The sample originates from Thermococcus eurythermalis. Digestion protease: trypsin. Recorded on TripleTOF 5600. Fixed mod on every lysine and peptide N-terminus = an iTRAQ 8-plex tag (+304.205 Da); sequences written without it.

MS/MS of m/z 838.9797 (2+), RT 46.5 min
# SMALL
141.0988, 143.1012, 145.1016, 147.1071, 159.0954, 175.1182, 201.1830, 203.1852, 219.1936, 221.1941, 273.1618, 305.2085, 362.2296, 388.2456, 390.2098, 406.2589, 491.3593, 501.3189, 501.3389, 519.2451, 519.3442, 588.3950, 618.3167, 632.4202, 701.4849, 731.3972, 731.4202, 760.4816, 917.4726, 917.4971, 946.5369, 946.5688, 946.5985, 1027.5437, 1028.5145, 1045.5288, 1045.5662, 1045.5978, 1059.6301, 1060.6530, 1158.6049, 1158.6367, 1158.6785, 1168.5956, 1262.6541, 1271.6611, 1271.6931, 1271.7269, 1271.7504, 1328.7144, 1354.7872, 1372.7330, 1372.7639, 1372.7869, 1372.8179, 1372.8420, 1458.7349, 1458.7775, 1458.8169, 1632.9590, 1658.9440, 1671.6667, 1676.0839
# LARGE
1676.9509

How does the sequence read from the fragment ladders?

The uncharged mass of the precursor at m/z 838.9797 (2+) is 1675.945 Da.

y ions in order from the C-terminus, measured from water plus a proton (19.018):
y1 175.1182: +156.1004 = R
y ion 390.2098: +215.0916 = possibly N + T, or Q + S (order not shown)
y ion 519.2451: +129.0353 = E
y ion 618.3167: +99.0716 = V
y ion 731.3972: +113.0805 = L/I
y ion 917.4726: +186.0754 = W
y ion 1045.5288: +128.0562 = Q
From the last y ion up to MH+: 631.42 = an unread stretch

Reading from the N-terminal end, the b series starts at a proton (1.007):
b1 406.2589: +405.2516 = T with the terminal +304.21
b2 519.3442: +113.0853 = L/I
b3 632.4202: +113.0760 = L/I
b4 760.4816: +128.0614 = Q
b5 946.5688: +186.0872 = W

That gives TLLQWLVE[gap 215.0916]R; these steps do not settle the rest. Mass does not tell L from I, so L stands for either.

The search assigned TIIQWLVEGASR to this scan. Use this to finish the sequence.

215.0916 = GAS (calculated 215.091)
Peptide mass: 1675.956 Da (calculated).

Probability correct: 0.99
Identified fragments: 1676.9509 = precursor, 1158.6367 = y10, 390.2098 = y4, 1045.5288 = y9, 406.2589 = b1, 519.3442 = b2, 632.4202 = b3, 1271.7269 = y11, 917.4726 = y8, 760.4816 = b4, 618.3167 = y6, 175.1182 = y1, 519.2451 = y5, 305.2085 = intact tag, 501.3389 = b2-H2O, 1027.5437 = y9-H2O, 1059.6301 = b6, 731.3972 = y7, 946.5688 = b5, 1028.5145 = y9-NH3